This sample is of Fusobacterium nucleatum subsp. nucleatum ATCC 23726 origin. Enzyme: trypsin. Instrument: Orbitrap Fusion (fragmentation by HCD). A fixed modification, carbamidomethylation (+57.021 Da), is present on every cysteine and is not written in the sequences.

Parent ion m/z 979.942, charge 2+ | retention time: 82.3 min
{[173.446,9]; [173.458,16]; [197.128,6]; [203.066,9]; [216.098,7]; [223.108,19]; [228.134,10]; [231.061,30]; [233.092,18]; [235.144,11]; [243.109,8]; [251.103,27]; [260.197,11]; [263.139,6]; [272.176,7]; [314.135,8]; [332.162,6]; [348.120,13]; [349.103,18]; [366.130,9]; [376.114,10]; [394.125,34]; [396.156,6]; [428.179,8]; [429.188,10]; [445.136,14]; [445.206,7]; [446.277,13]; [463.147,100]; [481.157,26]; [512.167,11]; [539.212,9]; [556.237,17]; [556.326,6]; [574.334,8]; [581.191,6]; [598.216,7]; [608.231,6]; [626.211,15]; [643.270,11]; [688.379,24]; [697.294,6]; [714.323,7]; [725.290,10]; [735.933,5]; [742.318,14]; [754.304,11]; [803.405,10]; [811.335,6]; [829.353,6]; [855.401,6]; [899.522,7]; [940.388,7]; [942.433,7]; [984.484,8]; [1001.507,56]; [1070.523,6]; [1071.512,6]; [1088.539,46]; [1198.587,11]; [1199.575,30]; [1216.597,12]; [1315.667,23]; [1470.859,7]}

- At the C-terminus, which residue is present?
  The residue is lysine (K).

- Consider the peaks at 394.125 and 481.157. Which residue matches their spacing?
  Taking the difference yields 87.032, in agreement with serine (S), residue mass 87.032.

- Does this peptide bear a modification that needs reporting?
  No, none.

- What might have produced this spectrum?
  DDYSYVQSPTDNQWIK
Posterior probability: 0.99
Alternative assignments: -

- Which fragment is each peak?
  260.197 = y(2) +IK, 446.277 = y(3) +W, 574.334 = y(4) +Q, 688.379 = y(5) +N, 803.405 = y(6) +D, 1001.507 = y(8) +PT, 1088.539 = y(9) +S, 1216.597 = y(10) +Q, 1315.667 = y(11) +V, 231.061 = b(2) +DD, 394.125 = b(3) +Y, 481.157 = b(4) +S, 556.326 = y(4)-H2O, 984.484 = y(8)-NH3, 1070.523 = y(9)-H2O, 1071.512 = y(9)-NH3, 1198.587 = y(10)-H2O, 1199.575 = y(10)-NH3, 376.114 = b(3)-H2O, 463.147 = b(4)-H2O, 626.211 = b(5)-H2O, 203.066 = a(2), 366.130 = a(3), 216.098 = int(QS), 223.108 = int(YS-CO), 228.134 = int(VQ), 233.092 = int(YS-H2O), 235.144 = int(YV-CO), 243.109 = int(NQ), 251.103 = int(YS), 263.139 = int(YV), 314.135 = int(PTD), 428.179 = int(PTDN), 429.188 = int(NQW), 556.237 = int(PTDNQ), 742.318 = int(PTDNQW)

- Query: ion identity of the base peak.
  You are looking at b(4)-H2O at m/z 463.147, which corresponds to the first 4 residues (DDYS), charge 1+ after loss of water.

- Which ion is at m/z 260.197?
  The signal at m/z 260.197 corresponds to y(2), namely the last 2 residues (IK), charge 1+.

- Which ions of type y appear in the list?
  y2, y3, y4, y5, y6, y8, y9, y10 and y11.

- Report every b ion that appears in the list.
  b2, b3 and b4.